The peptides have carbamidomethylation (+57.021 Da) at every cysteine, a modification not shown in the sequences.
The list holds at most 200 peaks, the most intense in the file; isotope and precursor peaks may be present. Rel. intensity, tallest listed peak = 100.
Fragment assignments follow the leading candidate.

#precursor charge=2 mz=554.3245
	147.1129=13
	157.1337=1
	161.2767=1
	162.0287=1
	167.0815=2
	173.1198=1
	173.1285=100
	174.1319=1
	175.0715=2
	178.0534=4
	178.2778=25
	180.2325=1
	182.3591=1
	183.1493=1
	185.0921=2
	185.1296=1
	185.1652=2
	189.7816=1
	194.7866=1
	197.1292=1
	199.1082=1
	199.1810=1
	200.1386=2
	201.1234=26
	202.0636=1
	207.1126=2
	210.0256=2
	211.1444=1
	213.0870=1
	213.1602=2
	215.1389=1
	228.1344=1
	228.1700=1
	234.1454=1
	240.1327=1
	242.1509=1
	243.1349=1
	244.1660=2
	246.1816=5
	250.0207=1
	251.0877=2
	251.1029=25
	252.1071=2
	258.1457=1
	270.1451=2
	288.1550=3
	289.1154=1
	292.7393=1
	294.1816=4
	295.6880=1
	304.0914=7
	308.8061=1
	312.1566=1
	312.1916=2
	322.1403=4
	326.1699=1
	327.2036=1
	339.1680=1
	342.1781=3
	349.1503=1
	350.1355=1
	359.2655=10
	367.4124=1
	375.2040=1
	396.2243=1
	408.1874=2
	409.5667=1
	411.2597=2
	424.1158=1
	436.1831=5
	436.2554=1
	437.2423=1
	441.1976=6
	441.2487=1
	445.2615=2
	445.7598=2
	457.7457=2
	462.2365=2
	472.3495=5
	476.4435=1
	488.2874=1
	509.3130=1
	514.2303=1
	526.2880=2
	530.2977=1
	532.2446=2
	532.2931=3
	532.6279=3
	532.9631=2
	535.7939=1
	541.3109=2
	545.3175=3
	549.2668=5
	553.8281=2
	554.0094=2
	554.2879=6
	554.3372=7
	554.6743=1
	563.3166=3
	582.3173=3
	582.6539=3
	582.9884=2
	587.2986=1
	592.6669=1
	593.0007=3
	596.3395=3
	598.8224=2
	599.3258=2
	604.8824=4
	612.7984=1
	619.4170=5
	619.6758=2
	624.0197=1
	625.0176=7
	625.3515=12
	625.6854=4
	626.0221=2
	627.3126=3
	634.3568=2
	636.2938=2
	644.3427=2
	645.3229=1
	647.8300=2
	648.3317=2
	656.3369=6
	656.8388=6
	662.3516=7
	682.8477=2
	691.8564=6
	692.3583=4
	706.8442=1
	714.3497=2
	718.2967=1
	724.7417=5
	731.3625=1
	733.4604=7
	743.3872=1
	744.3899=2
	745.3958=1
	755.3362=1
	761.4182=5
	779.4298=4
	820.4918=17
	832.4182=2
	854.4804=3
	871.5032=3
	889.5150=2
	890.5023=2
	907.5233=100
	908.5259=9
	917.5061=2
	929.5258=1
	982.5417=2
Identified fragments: 147.1129 y1, 173.1285 a2, 174.1319 a2 isotope, 175.0715 int SS, 185.1652 int LV-CO, 201.1234 b2, 213.1602 int LV, 228.1700 y2-H2O, 246.1816 y2, 270.1451 b3-H2O, 288.1550 b3, 289.1154 int SSN, 349.1503 int SNF, 359.2655 y3, 375.2040 int NFI, 436.1831 int SSNF, 445.2615 y8-H2O 2+, 445.7598 y8-H2O 2+ isotope, 462.2365 int SNFI, 472.3495 y4, 488.2874 int NFIL, 545.3175 p-H2O 2+, 619.4170 y5, 636.2938 b6, 733.4604 y6, 820.4918 y7, 889.5150 y8-H2O, 890.5023 y8-NH3, 907.5233 y8, 908.5259 y8 isotope
Call: SLSSNFILVK [0.99]
Mods: none | Molecular formula: C51H86N12O15 | Monoisotopic mass: 1106.6336 Da | Error: +0.8 ppm | Matched intensity: 50% | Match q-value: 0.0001 | Protein's organism: Homo sapiens | Measured neutral mass: 1106.634 Da | Stretches of unproven order: S1-L2

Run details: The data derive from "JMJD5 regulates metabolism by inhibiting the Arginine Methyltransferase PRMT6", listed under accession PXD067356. The study's record names Homo sapiens and Mus musculus. Sample details: genotype: JMJD5 wild type. The digesting enzyme was trypsin. The fragmentation method was HCD, and the measurements were made on Orbitrap Fusion Lumos.